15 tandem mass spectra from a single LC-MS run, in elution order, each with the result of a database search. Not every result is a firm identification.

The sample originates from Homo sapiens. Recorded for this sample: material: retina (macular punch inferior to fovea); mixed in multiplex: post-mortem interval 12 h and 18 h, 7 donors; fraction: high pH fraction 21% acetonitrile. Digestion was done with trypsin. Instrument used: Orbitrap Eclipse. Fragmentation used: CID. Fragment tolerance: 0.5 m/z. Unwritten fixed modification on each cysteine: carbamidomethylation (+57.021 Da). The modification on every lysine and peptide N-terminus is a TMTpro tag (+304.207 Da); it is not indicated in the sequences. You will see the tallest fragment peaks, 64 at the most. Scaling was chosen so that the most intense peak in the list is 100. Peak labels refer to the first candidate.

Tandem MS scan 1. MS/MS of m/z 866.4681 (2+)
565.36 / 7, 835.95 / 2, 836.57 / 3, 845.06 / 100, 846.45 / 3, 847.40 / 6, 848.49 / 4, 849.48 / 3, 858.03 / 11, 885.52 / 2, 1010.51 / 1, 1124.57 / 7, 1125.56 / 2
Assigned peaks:
565.36	y3
885.52	y5
847.40	b5
1010.51	b6
848.49	b5 iso1
Leading candidate: GQNQDYR(+0.98)GGK - 40%

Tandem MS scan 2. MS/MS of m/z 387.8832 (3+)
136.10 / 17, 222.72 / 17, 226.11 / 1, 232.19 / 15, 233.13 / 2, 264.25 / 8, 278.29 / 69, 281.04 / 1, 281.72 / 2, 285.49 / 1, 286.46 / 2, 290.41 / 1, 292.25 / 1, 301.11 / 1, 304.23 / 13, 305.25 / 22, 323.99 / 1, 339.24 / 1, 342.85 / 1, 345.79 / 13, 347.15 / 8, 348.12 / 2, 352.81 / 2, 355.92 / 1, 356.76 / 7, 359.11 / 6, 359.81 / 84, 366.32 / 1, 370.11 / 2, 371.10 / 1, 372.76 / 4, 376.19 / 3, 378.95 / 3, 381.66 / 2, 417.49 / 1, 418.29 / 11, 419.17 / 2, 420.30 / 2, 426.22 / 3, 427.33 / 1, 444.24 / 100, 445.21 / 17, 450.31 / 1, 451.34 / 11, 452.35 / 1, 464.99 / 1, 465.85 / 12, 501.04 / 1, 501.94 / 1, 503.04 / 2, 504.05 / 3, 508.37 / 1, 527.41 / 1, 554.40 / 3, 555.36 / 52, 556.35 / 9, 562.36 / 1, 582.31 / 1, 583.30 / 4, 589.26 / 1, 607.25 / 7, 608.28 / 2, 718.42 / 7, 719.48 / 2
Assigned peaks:
232.19	y2
347.15	y3
444.24	y4
222.72	y4^2+
607.25	y5
304.23	y5^2+
372.76	y6^2+
418.29	b1
555.36	b2
278.29	b2^2+
718.42	b3
359.81	b3^2+
465.85	b5^2+
136.10	immonium Y
419.17	b1 iso1
445.21	y4 iso1
556.35	b2 iso1
608.28	y5 iso1
719.48	b3 iso1
Leading candidate: LHYPN(+0.98)GR - 95%
Theoretical neutral mass: 1160.6263 Da | Organism: Homo sapiens

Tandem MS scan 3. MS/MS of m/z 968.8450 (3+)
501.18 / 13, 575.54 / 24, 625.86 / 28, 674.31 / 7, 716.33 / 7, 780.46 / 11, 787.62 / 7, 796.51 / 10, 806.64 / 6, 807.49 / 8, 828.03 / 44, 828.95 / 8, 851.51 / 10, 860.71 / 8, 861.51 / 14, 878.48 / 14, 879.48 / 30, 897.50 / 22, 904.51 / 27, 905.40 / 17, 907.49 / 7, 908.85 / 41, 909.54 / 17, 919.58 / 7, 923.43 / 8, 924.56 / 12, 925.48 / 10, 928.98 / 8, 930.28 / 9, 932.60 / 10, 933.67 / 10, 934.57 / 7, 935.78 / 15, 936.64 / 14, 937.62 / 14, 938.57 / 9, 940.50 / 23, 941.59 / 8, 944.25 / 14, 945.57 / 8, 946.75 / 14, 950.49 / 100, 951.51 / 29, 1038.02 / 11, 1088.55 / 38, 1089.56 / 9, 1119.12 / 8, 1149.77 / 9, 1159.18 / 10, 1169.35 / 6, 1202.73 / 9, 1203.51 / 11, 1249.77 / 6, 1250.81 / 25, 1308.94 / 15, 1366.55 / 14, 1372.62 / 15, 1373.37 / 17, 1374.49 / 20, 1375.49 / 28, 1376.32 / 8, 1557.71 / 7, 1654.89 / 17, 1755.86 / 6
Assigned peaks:
501.18	y4
716.33	y6
930.28	y8
1088.55	y10
1203.51	y11
1557.71	y14
1654.89	y15
828.03	y15^2+
1755.86	y16
878.48	y16^2+
1149.77	b5
575.54	b5^2+
1250.81	b6
625.86	b6^2+
674.31	b7^2+
787.62	b9^2+
851.51	b10^2+
908.85	b11^2+
1202.73	b17^2+
1308.94	b19^2+
806.64	b2-H2O
807.49	b2-NH3
796.51	a2
1089.56	y10 iso1
Leading candidate: SKPVETPPEQN(+0.98)GTLTSQPN(+0.98)NR - 65% or SKPVETPPEQN(+0.98)GTLTSQPNN(+0.98)R - 30%
Organism: Homo sapiens

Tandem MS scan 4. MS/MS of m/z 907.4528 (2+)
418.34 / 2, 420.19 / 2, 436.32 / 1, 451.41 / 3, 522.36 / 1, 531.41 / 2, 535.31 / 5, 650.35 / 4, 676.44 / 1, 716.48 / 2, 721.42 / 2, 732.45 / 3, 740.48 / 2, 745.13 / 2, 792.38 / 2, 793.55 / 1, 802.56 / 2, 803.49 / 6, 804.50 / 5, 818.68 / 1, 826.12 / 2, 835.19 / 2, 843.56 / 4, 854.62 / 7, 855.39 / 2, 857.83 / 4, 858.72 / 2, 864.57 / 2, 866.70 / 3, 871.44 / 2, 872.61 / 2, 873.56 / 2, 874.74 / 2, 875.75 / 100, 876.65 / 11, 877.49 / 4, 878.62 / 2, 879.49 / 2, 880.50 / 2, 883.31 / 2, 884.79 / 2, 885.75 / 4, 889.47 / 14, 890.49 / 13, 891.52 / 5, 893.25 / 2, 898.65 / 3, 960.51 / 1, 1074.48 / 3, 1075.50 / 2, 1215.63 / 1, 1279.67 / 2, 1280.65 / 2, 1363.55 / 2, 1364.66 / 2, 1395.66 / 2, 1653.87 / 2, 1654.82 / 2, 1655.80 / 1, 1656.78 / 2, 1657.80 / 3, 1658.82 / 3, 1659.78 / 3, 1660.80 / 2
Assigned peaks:
451.41	y1
1279.67	y9
420.19	b1
535.31	b2
854.62	b5
1074.48	b7
898.65	prec-H2O^2+
1075.50	b7 iso1
1280.65	y9 iso1
Leading candidate: DN(+0.98)STMGYM(+15.99)AAK - 60%

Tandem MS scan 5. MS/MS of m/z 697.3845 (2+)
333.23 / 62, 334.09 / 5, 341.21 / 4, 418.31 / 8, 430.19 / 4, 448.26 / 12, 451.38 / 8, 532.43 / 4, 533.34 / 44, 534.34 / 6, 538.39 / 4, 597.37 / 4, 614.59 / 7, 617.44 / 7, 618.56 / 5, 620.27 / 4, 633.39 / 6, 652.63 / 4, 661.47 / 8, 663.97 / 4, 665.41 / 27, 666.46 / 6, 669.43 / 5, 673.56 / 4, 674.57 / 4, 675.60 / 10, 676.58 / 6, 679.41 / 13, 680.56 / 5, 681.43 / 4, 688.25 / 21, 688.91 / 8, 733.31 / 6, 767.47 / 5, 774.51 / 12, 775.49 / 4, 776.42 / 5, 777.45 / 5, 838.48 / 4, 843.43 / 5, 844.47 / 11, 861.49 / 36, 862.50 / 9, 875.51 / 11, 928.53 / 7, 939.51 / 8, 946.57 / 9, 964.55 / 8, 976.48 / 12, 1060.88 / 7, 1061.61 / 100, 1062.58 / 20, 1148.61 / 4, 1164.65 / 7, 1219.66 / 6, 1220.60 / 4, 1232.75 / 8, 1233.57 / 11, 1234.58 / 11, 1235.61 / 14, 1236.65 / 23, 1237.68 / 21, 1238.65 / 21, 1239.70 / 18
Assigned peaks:
333.23	y3
448.26	y4
620.27	y6
861.49	y8
976.48	y9
418.31	b1
533.34	b2
661.47	b3
774.51	b4
875.51	b5
946.57	b6
1061.61	b7
1148.61	b8
1219.66	b9
430.19	y4-H2O
843.43	y8-H2O
844.47	y8-NH3
928.53	b6-H2O
633.39	a3
688.25	prec-H2O^2+
534.34	b2 iso1
775.49	b4 iso1
862.50	y8 iso1
1062.58	b7 iso1
1220.60	b9 iso1
Leading candidate: LDQLTAN(+0.98)SAR - 99%
Theoretical neutral mass: 1392.7533 Da | Organism: Homo sapiens

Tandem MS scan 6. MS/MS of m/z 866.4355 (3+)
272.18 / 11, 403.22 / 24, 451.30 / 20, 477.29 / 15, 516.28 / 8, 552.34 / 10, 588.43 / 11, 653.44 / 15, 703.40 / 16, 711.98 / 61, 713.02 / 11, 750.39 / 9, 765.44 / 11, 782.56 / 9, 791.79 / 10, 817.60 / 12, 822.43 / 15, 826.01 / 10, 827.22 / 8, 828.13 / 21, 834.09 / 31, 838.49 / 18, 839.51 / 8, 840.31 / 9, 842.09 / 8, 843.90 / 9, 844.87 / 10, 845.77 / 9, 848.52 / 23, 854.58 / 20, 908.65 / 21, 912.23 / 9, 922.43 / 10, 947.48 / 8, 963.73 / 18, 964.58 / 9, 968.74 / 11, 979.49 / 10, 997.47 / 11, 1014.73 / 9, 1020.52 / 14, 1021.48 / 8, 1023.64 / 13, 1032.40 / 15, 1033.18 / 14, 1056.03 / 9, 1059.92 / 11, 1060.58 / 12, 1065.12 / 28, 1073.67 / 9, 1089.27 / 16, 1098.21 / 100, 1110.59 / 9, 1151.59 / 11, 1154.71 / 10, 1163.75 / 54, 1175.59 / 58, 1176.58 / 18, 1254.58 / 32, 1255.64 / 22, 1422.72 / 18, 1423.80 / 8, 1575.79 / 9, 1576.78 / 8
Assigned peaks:
272.18	y2
403.22	y3
516.28	y4
947.48	y9
1422.72	y13
711.98	y13^2+
838.49	y16^2+
750.39	b5
922.43	b7
979.49	b8
1175.59	b10
826.01	b14^2+
854.58	b15^2+
1098.21	b20^2+
1163.75	b21^2+
1254.58	b11-H2O
1089.27	b20-H2O^2+
1154.71	b21-H2O^2+
477.29	a2
1176.58	b10 iso1
1255.64	b11-H2O iso1
1423.80	y13 iso1
Leading candidate: AESSAGDGPVPYSQGSSSLIMPR - 90%
Theoretical neutral mass: 2596.2764 Da | Organism: Homo sapiens

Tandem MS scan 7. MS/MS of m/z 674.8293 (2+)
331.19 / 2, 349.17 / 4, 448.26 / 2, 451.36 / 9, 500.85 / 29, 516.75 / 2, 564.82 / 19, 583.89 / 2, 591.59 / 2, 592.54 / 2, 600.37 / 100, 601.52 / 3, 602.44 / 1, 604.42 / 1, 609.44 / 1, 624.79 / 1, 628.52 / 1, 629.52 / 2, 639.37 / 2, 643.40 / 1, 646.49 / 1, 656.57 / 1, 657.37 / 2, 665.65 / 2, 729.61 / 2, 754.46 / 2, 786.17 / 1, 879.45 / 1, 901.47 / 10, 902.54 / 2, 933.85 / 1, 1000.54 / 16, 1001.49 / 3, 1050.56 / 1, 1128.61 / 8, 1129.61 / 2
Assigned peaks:
349.17	y3
639.37	b3
901.47	b5
1000.54	b6
1128.61	b7
902.54	b5 iso1
1001.49	b6 iso1
1129.61	b7 iso1
Leading candidate: GNYDFVQAM - 90%
Theoretical neutral mass: 1347.6454 Da | Organism: Homo sapiens

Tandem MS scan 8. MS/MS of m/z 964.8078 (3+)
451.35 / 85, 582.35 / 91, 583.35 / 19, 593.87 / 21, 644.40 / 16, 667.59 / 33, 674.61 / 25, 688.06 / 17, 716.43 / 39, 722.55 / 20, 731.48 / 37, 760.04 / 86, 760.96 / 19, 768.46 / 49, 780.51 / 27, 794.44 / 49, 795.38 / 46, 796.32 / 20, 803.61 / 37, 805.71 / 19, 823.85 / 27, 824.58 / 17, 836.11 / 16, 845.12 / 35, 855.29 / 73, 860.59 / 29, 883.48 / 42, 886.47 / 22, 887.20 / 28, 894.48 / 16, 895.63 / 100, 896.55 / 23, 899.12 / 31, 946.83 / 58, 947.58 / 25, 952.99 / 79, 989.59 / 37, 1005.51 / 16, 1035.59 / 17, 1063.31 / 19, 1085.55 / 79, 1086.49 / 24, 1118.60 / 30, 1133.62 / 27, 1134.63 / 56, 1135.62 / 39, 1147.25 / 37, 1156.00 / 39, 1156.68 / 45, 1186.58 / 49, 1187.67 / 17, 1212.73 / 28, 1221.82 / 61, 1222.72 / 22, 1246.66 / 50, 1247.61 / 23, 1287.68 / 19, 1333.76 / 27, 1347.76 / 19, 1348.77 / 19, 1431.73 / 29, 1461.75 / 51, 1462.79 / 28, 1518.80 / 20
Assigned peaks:
451.35	y1
582.35	y2
768.46	y3
883.48	y4
1085.55	y6
1186.58	y7
593.87	y7^2+
1287.68	y8
644.40	y8^2+
688.06	y9^2+
1431.73	y10
716.43	y10^2+
780.51	y11^2+
823.85	y12^2+
860.59	b5
989.59	b6
1118.60	b7
1246.66	b8
1333.76	b9
1461.75	b10
1518.80	b11
760.04	b11^2+
803.61	b12^2+
1005.51	b16^2+
1063.31	b17^2+
1156.00	b18^2+
1221.82	b19^2+
722.55	b10-H2O^2+
794.44	b12-H2O^2+
845.12	b13-H2O^2+
895.63	b14-H2O^2+
1147.25	b18-H2O^2+
1212.73	b19-H2O^2+
731.48	b4 or b10^2+
583.35	y2 iso1
1086.49	y6 iso1
1187.67	y7 iso1
1247.61	b8 iso1
1462.79	b10 iso1
Leading candidate: IAELEEEQSQGSTTN(+0.98)SDWMK - 95%
Theoretical neutral mass: 2891.3992 Da | Organism: Homo sapiens

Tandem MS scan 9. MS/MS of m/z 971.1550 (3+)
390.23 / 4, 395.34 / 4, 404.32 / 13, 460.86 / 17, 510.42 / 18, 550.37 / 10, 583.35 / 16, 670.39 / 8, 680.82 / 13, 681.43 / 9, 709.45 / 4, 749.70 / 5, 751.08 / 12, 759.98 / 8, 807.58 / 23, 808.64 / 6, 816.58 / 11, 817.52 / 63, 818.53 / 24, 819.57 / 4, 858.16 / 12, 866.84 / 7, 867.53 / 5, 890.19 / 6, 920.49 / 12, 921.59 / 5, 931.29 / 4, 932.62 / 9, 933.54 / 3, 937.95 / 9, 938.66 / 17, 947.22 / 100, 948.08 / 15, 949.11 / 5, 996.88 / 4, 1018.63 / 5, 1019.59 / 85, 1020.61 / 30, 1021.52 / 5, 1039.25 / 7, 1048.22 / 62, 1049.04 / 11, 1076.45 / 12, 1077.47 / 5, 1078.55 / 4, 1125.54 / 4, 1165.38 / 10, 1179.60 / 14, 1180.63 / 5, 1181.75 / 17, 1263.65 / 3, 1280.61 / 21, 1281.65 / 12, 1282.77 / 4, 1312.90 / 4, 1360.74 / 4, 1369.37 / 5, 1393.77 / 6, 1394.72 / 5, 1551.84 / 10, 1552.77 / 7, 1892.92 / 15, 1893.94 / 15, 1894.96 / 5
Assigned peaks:
550.37	y4
817.52	y7
932.62	y8
1179.60	y10
1280.61	y11
1393.77	y12
1551.84	y14
1165.38	y21^2+
583.35	b2
670.39	b3
404.32	b4^2+
920.49	b5
460.86	b5^2+
1360.74	b9
680.82	b9^2+
709.45	b10^2+
759.98	b11^2+
816.58	b12^2+
866.84	b13^2+
1048.22	b16^2+
1181.75	b19^2+
1312.90	b21^2+
1369.37	b22^2+
751.08	b11-H2O^2+
858.16	b13-H2O^2+
510.42	b6^2+ or y9^2+
807.58	b12-H2O^2+ or b4
937.95	b14-H2O^2+ or y17-H2O^2+
947.22	y17^2+ or b14^2+
1019.59	y9 or b6
1892.92	y17 or b14
818.53	y7 iso1
921.59	b5 iso1
933.54	y8 iso1
1180.63	y10 iso1
1281.65	y11 iso1
1394.72	y12 iso1
1552.77	y14 iso1
Leading candidate: YN(+0.98)SHLVPEDGTLTCSDPGIYVLR - 98%
Theoretical neutral mass: 2910.4394 Da | Organism: Homo sapiens

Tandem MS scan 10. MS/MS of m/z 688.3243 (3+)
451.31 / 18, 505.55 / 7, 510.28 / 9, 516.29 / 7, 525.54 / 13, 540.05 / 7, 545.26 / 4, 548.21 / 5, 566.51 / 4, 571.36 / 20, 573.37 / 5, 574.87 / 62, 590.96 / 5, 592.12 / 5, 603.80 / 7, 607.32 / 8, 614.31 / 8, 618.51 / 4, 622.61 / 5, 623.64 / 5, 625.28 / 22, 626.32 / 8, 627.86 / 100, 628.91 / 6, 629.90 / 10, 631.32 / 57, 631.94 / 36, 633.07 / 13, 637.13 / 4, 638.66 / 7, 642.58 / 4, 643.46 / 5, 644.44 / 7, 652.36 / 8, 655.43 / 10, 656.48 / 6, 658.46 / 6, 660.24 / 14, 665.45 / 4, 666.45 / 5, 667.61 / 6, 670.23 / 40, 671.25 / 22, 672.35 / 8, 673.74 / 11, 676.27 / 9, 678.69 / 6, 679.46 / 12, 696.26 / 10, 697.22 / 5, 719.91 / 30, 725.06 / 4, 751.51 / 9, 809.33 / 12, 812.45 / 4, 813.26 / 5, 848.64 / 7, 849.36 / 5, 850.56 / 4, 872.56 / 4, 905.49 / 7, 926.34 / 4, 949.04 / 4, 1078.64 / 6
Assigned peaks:
510.28	y4
625.28	y5
696.26	y6
809.33	y7
571.36	b7^2+
627.86	b8^2+
719.91	b10^2+
626.32	y5 iso1
697.22	y6 iso1
Leading candidate: MVEDACMLLADYN(+0.98)GR - 70%

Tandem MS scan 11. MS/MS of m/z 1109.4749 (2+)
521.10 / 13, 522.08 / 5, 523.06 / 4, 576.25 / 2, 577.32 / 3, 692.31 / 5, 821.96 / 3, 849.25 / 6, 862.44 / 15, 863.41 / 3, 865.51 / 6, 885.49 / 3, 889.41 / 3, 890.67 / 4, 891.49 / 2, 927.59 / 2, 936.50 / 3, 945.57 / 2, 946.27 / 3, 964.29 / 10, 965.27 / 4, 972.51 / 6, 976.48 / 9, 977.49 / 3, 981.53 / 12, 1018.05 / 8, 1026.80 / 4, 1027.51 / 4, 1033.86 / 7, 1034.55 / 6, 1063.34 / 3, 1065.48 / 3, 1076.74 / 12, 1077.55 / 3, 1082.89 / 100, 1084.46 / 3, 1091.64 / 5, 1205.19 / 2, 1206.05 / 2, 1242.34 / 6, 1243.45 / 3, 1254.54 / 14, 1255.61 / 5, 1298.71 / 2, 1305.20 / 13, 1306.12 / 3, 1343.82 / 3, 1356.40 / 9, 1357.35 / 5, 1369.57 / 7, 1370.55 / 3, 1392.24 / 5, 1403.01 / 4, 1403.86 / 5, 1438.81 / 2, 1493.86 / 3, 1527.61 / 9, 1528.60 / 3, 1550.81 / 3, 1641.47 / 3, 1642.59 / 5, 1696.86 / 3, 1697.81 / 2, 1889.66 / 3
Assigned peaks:
576.25	y4
849.25	y7
964.29	y8
1242.34	y10
1356.40	y11
1641.47	y14
577.32	b3
692.31	b4
862.44	b6
976.48	b7
1254.54	b9
1369.57	b10
1527.61	b12
1642.59	b13
1889.66	b15
946.27	y8-H2O
863.41	b6 iso1
965.27	y8 iso1
977.49	b7 iso1
1243.45	y10 iso1
1255.61	b9 iso1
1357.35	y11 iso1
1370.55	b10 iso1
1528.60	b12 iso1
Leading candidate: NSADGLNMFDGTDSCYF - 99%
Theoretical neutral mass: 2216.9315 Da | Organism: Homo sapiens

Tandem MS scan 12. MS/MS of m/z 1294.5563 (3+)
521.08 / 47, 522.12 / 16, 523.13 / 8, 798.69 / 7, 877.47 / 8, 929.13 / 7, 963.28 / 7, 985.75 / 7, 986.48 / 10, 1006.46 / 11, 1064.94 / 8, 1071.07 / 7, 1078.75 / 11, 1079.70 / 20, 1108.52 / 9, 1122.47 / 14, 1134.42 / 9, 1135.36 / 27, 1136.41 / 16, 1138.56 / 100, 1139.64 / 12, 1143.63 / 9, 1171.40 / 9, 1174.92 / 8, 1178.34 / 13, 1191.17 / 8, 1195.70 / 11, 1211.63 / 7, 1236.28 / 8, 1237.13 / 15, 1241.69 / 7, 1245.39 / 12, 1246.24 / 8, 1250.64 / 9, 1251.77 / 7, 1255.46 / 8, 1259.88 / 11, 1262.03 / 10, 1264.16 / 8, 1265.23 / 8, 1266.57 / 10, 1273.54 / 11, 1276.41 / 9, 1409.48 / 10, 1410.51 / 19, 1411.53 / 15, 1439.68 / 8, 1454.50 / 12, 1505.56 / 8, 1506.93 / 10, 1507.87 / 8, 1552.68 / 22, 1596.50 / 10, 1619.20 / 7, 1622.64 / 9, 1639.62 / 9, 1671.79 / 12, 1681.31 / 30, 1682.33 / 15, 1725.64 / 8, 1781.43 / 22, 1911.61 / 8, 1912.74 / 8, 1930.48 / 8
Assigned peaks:
963.28	y8
1135.36	y10
1410.51	y13
1596.50	y14
798.69	y14^2+
1725.64	y15
929.13	y16^2+
985.75	y17^2+
1122.47	y19^2+
1259.88	y21^2+
1552.68	y27^2+
877.47	b5
1006.46	b6
1143.63	b17^2+
1134.42	b17-H2O^2+
1136.41	y10 iso1
1411.53	y13 iso1
Leading candidate: NVEMVEGDQGQM(+15.99)CINMEWGAFGDN(+0.98)GCLDDIR - 65% or NVEMVEGDQGQMCINM(+15.99)EWGAFGDN(+0.98)GCLDDIR - 20%
Organism: Homo sapiens

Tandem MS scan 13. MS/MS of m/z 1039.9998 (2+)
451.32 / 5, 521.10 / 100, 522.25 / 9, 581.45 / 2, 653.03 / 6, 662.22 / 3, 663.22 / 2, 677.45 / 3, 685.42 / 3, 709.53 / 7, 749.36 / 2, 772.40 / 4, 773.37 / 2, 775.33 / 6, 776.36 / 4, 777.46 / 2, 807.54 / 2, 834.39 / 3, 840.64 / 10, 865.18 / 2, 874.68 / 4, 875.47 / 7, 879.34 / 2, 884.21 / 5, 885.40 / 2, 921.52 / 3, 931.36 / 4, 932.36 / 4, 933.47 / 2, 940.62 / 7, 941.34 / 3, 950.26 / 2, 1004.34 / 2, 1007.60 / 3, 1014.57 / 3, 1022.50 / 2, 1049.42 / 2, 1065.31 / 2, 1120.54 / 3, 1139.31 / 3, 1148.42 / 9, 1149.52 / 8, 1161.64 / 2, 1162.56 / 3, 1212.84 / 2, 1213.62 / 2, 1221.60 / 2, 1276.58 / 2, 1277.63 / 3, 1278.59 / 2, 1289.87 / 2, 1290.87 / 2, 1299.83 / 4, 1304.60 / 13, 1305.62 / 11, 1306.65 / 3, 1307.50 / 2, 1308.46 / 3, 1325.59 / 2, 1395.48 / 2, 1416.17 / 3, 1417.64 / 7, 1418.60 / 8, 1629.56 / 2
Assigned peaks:
662.22	y5
775.33	y6
931.36	y8
834.39	b5
921.52	b6
1049.42	b7
1148.42	b8
1304.60	b10
1417.64	b11
1120.54	a8
1276.58	a10
776.36	y6 iso1
1149.52	b8 iso1
1305.62	b10 iso1
Leading candidate: GEDLDSQVGVIDFSMY - 90%
Theoretical neutral mass: 2077.9839 Da

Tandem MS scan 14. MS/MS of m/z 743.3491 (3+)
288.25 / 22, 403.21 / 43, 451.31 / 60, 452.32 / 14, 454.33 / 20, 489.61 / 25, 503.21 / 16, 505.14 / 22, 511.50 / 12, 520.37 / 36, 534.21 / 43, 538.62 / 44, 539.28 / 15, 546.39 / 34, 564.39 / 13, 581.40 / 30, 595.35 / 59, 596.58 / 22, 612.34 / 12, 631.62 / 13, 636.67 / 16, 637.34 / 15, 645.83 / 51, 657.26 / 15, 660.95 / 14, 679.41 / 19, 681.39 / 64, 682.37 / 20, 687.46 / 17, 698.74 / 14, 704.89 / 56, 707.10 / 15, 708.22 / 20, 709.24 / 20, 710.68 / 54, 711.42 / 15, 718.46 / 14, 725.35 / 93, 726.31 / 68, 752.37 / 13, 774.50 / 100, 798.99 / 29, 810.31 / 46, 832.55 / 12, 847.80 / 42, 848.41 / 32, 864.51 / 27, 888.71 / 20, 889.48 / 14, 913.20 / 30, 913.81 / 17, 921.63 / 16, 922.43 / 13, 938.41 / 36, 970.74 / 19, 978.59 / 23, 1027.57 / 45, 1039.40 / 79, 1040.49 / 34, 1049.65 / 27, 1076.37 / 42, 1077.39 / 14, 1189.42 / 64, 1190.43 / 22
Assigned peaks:
288.25	y2
403.21	y3
534.21	y4
681.39	y5
810.31	y6
938.41	y7
1039.40	y8
520.37	y8^2+
612.34	y10^2+
1076.37	b7
1189.42	b8
595.35	b8^2+
645.83	b9^2+
774.50	b11^2+
847.80	b12^2+
913.20	b13^2+
970.74	b14^2+
1027.57	b15^2+
546.39	b8-H3PO4^2+
725.35	b11-H3PO4^2+
798.99	b12-H3PO4^2+
864.51	b13-H3PO4^2+
978.59	b15-H3PO4^2+
660.95	b10-H3PO4^2+ or y11-H2O^2+
710.68	prec-H3PO4^3+
682.37	y5 iso1
1040.49	y8 iso1
1077.39	b7 iso1
1190.43	b8 iso1
Leading candidate: MLSSS(+79.97)DAITQEFMDLR - 35% or MLSS(+79.97)SDAITQEFMDLR - 30% or MLS(+79.97)SSDAITQEFMDLR - 25%
Organism: Homo sapiens

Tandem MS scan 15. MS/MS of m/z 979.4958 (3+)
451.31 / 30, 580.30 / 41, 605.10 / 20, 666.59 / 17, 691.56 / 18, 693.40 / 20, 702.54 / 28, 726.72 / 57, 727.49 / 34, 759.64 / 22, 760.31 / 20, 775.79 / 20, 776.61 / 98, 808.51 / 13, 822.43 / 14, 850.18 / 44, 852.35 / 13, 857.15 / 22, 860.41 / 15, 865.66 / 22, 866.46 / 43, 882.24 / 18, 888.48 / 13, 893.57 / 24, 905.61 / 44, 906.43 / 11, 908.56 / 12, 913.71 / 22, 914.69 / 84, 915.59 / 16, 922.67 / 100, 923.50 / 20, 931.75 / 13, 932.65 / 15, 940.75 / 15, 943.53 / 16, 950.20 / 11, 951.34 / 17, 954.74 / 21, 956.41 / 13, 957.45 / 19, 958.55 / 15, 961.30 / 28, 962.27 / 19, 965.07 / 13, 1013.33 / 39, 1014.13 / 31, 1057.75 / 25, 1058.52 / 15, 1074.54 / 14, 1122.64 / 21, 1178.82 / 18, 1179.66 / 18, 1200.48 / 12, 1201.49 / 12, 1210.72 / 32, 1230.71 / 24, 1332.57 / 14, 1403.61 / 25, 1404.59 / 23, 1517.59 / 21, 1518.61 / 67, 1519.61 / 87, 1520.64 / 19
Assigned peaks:
451.31	y1
580.30	y2
693.40	y3
822.43	y4
893.57	y5
888.48	b5
1074.54	b7
1230.71	b9
1519.61	b11
760.31	b11^2+
1122.64	b17^2+
1013.33	b15-H2O^2+
1520.64	b11 iso1
Leading candidate: ILN(+0.98)EIDAGVCEEMTYAEIEK - 90%
Theoretical neutral mass: 2935.4692 Da | Organism: Homo sapiens